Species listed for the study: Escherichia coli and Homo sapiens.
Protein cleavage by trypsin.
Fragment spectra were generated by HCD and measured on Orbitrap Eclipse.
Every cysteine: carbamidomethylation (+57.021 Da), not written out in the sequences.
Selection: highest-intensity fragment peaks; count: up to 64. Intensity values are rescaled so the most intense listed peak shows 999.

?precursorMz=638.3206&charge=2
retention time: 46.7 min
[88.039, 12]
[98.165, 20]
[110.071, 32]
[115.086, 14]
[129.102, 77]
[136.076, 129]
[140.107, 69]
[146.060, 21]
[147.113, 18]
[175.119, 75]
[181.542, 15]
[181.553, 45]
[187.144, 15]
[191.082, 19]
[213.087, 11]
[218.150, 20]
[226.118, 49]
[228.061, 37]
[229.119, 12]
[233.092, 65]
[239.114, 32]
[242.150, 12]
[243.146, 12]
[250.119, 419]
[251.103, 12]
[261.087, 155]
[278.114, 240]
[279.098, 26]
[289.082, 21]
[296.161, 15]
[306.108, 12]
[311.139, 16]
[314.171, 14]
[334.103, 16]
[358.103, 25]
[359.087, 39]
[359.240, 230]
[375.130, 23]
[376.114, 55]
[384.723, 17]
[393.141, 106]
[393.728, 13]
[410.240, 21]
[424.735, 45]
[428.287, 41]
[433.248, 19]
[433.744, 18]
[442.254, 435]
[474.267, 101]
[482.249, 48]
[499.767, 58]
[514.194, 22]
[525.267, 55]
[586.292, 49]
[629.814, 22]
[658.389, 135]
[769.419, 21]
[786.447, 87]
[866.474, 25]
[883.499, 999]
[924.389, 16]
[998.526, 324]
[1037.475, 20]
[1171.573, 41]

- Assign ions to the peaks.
  175.119 -> y1 +R, 359.240 -> y2 +K(prop), 474.267 -> y3 +D, 658.389 -> y4 +K(prop), 786.447 -> y5 +Q, 393.728 -> y5++, 883.499 -> y6 +P, 442.254 -> y6++, 998.526 -> y7 +D, 499.767 -> y7++, 278.114 -> b2 +NY, 393.141 -> b3 +D, 769.419 -> y5-NH3, 384.723 -> y5-H2O++, 866.474 -> y6-NH3, 433.248 -> y6-H2O++, 433.744 -> y6-NH3++, 261.087 -> b2-NH3, 375.130 -> b3-H2O, 376.114 -> b3-NH3, 250.119 -> a2, 629.814 -> precursor-NH3++, 213.087 -> internal DP, 226.118 -> internal PQ, 251.103 -> internal YD-CO, 279.098 -> internal YD, 410.240 -> internal PQK(prop), 525.267 -> internal DPQK(prop), 88.039 -> immonium D, 136.076 -> immonium Y

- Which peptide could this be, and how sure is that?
  NYDPQK(prop)DK(prop)R
P(correct): 0.90

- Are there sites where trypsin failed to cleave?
  It has none.